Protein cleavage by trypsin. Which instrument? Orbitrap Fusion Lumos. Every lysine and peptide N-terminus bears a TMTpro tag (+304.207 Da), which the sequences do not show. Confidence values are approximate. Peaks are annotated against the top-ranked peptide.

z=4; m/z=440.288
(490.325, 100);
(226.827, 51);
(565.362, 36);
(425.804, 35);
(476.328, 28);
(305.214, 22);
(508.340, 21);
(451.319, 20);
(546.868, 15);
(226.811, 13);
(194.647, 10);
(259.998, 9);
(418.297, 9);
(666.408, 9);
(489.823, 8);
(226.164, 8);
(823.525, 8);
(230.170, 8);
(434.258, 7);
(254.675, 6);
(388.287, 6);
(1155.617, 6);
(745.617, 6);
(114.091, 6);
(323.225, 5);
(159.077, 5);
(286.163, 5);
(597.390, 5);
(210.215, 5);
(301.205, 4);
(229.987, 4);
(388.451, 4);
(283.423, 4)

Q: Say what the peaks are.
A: int TG (159.077) | y1 2+ (226.164) | y2 2+ (254.675) | cleaved tag (305.214) | b1 (418.297) | b2 2+ (425.804) | y1 (451.319) | b3 2+ (490.325) | y2 (508.340) | b4 2+ (546.868) | y3 (565.362) | b5 2+ (597.390) | y4 (666.408)

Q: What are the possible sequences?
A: LKEITGGK
Reliability: secure, 99%

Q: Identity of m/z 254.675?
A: m/z 254.675 is assigned as y2 2+, that is, the last 2 residues (GK), charge 2+.